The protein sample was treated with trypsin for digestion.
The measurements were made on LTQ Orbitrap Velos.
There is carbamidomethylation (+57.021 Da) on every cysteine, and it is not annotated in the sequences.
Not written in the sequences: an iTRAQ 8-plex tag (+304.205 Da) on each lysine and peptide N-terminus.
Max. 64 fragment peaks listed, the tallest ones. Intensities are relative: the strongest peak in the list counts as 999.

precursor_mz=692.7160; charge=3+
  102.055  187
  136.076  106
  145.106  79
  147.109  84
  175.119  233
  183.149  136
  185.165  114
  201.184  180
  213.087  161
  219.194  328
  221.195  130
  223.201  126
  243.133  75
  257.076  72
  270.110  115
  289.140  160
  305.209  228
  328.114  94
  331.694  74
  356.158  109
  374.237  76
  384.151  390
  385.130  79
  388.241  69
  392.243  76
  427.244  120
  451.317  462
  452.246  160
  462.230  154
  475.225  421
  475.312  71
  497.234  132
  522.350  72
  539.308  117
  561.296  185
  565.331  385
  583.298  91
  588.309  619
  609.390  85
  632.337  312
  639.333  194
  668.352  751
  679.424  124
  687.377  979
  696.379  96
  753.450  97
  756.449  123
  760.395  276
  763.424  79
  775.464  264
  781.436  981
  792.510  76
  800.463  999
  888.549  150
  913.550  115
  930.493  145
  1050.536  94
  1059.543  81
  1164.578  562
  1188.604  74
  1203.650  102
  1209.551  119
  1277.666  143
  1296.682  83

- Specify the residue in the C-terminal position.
  R, arginine.

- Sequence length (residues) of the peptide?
  The peptide is 16 residues long.

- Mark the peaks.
  - 175.12: y1 +R
- 462.23: y4 +ASE
- 561.30: y5 +V
- 632.34: y6 +A
- 760.40: y7 +Q
- 930.49: y9 +GL
- 1059.54: y10 +E
- 452.25: b1 +M[Oxidation]
- 565.33: b2 +I
- 775.46: b4 +PI
- 888.55: b5 +L
- 1203.65: b8 +EEG
- 102.06: immonium E

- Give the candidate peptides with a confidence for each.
  M[Oxidation]IPILEEGLQAVASER
How sure: near certain, 99%